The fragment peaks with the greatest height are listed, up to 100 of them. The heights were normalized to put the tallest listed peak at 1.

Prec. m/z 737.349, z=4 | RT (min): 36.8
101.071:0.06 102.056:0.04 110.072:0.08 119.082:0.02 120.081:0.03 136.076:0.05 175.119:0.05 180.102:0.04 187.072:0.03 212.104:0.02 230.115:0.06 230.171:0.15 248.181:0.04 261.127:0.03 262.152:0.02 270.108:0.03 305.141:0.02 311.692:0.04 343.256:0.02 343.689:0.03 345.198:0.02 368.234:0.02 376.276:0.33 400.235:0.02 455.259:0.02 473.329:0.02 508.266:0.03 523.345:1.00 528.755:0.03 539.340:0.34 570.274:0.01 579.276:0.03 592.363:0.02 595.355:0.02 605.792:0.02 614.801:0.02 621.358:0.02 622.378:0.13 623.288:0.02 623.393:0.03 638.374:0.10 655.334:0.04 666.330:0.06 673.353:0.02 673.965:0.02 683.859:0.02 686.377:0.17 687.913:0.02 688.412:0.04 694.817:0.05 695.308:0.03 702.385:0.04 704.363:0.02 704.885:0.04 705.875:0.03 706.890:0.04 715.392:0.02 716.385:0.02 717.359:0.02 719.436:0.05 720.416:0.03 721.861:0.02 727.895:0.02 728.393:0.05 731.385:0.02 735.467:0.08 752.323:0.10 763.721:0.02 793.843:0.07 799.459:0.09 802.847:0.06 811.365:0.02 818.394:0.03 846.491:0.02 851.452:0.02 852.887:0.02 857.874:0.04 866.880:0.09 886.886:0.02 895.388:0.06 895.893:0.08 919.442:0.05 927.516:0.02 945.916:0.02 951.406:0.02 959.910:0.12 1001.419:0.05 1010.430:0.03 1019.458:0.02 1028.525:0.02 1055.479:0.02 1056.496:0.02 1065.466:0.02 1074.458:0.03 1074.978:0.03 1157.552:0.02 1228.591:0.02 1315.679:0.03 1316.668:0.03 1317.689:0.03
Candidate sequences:
  (tmt)-DYFYTHTAC(cam)DTQGETQLM(ox)YK(tmt), high, 99%
Calculated monoisotopic mass: 2945.3617 Da
Bond coverage: 19 of 19
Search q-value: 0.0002
Organism: Rattus norvegicus
Residues the ladder does not order: none
Peak annotations:
101.07	Imm-Q
102.06	Imm-E
110.07	Imm-H
120.08	Imm-F
136.08	Imm-Y
187.07	int(GE)
212.10	int(TQ-H2O)
230.12	int(TQ)
230.17	tag ion
261.13	int(LM(ox))
311.69	y3-CH4SO^2+
343.69	y3^2+
345.20	b1
368.23	y4-CH4SO^2+
376.28	y1
400.24	y4^2+
508.27	b2
528.76	b6^2+
539.34	y2
570.27	b7-H2O^2+
579.28	b7^2+
605.79	b8-H2O^2+
614.80	b8^2+
622.38	y3-CH4SO
655.33	b3
686.38	y3
694.82	b9^2+
735.47	y4-CH4SO
752.32	b10^2+
793.84	b11-H2O^2+
799.46	y4
802.85	b11^2+
818.39	b4
857.87	b12-H2O^2+
866.88	b12^2+
886.89	b13-NH3^2+
895.39	b13^2+
895.89	b13^2+ iso1
919.44	b5
927.52	y5
951.41	b14-NH3^2+
959.91	b14^2+
1001.42	b15-H2O^2+
1010.43	b15^2+
1056.50	b6
1065.47	b16-H2O^2+
1074.46	b16^2+
1157.55	b7
1228.59	b8

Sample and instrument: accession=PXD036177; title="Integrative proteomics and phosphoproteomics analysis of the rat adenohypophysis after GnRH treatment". Species sampled: Rattus norvegicus. The digestion used trypsin. Data were collected with HCD fragmentation on Q Exactive HF.